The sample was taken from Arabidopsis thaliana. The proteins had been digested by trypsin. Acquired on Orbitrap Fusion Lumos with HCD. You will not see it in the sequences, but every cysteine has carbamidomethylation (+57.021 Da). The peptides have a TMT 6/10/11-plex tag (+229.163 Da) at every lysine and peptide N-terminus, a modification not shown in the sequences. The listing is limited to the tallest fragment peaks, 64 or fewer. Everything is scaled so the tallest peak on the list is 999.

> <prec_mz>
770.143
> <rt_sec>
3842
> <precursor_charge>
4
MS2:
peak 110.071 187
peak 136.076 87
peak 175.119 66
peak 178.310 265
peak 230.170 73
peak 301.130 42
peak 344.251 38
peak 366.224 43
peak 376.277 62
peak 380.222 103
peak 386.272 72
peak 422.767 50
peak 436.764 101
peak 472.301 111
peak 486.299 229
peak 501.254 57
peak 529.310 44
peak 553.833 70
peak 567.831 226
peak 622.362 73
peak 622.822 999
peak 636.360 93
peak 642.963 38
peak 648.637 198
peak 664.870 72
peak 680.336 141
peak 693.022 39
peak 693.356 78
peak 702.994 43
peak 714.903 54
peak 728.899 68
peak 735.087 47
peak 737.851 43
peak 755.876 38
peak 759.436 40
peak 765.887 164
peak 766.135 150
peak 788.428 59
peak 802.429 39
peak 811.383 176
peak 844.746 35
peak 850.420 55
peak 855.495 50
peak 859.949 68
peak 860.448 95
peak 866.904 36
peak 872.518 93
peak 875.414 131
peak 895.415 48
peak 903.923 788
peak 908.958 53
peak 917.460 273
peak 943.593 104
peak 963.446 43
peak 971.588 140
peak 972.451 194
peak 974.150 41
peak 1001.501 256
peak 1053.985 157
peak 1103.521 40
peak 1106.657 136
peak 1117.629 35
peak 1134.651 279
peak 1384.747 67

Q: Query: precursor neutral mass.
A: 3076.543 Da, which is the difference m/z − 1.00728 multiplied by 4.

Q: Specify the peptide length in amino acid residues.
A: 25 residues.

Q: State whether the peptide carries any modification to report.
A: No, none.

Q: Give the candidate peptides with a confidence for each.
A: RPFELVYHGQFDDSRPSSNSPVTGR, probability 99%

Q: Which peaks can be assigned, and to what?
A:
622.82  y12^2
903.92  y17^2
1134.65  b7
917.46  b13^2
1001.50  y10
486.30  b6^2
567.83  b7^2
648.64  y18^3
972.45  y18^2
110.07  immonium H
811.38  y15^2
765.89  precursor-17^4
1053.99  y19^2
766.14  precursor-17^4 13C
680.34  y13^2
971.59  b6
1106.66  a7
875.41  y16^2
943.59  a6
380.22  b4^2
436.76  b5^2
860.45  b12^2 13C
636.36  b8^2
872.52  b5
136.08  immonium Y
693.36  b15^3 13C
230.17  cleaved tag
664.87  b9^2
386.27  b1
728.90  b10^2
859.95  b12^2
175.12  y1
501.25  y10^2
850.42  b20^3
855.50  b5-17
895.42  y17-17^2
529.31  y5
702.99  y19^3
963.45  y18-18^2
737.85  y14^2
301.13  internal YH
759.44  b4
1103.52  y20^2
693.02  b15^3
802.43  b11^2
866.90  y16-17^2
1117.63  b7-17

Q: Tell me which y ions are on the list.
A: y1, y5, y10, y12, y13, y14, y15, y16, y17, y18, y19 and y20.

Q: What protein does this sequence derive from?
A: Thioredoxin domain-containing protein (AXX17_At1g22400, A0A178WFY6), residues 193 to 217 (other genes whose proteins hold it: 3).

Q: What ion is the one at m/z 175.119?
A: m/z 175.119 is due to y1, that is, the last residue (R), charge 1+.